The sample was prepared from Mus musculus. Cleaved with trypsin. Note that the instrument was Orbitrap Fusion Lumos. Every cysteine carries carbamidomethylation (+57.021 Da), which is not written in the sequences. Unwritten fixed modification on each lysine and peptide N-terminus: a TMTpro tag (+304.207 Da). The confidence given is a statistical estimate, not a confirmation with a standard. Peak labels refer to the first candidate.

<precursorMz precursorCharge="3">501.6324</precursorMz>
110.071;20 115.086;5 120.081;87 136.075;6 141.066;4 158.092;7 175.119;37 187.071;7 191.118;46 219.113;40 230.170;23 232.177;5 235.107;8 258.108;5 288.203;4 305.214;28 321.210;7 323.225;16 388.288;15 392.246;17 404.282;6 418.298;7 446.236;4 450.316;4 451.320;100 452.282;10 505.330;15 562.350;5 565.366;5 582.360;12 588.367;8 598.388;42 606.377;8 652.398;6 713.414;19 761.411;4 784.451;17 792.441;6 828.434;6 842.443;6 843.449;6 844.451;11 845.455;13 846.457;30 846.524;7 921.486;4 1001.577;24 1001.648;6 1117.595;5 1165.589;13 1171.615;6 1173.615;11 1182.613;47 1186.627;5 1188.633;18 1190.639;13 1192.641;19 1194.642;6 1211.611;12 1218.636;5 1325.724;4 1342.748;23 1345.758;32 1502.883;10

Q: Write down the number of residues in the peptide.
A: The peptide is 7 residues long.

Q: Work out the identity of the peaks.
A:
mz,ion
175.119,y1 +R
452.282,b1 +F
565.366,b2 +L
652.398,b3 +S
158.092,y1-NH3
921.486,y5-NH3
1502.883,precursor
120.081,F immonium
305.214,cleaved tag

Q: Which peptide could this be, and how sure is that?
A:
1. FLSEKDR 0.85